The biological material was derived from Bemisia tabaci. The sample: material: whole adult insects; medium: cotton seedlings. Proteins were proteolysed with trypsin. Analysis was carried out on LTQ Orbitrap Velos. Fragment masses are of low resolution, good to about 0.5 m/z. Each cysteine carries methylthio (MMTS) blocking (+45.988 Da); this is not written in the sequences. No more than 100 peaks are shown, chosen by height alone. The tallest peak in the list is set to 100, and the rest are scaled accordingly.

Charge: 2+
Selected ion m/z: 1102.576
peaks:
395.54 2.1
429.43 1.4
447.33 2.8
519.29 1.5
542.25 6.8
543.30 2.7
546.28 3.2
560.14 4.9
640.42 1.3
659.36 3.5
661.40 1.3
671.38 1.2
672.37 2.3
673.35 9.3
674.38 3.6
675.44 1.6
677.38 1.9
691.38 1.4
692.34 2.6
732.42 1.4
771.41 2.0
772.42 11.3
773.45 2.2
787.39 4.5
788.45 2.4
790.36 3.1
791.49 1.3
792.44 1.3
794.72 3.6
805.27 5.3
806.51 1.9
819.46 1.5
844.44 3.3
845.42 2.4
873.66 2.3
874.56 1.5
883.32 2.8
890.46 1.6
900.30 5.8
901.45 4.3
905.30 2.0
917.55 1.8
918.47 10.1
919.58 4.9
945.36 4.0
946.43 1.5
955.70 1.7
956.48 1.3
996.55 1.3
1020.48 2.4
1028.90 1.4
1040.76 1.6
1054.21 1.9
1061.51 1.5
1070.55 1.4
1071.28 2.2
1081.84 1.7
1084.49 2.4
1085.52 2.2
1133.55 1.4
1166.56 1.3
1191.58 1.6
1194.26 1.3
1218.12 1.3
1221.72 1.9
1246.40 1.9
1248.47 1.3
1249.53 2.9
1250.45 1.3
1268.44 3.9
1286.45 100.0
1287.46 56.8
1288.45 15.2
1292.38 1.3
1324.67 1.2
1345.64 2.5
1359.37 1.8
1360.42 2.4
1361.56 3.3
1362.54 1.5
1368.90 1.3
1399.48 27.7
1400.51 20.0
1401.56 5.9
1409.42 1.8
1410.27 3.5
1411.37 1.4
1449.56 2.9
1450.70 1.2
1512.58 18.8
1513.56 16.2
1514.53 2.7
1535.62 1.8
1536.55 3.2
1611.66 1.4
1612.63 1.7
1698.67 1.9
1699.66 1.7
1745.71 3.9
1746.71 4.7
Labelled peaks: 692.34 -> b6, 787.39 -> b7-H2O, 805.27 -> b7, 844.44 -> y7, 900.30 -> b8-H2O, 918.47 -> b8, 919.58 -> b8 13C, 945.36 -> y8, 946.43 -> y8 13C, 1268.44 -> y11-H2O, 1286.45 -> y11, 1287.46 -> y11 13C, 1360.42 -> b12, 1399.48 -> y12, 1400.51 -> y12 13C, 1512.58 -> y13, 1513.56 -> y13 13C
Peptide call: FMVQSVILPEDTPVESVWK
Est. probability: 90%
Other possibilities: none found
Modifications: none
Cleavages seen: 5 of 18
Source protein: MSP domain-containing protein (BEMITA_LOCUS4501, A0A9P0CCB3)
Protein positions: 92-110
Species: Bemisia tabaci
Neutral mass: 2203.137 Da
Stretches of unproven order: F1-V6, P9-D11, P13-K19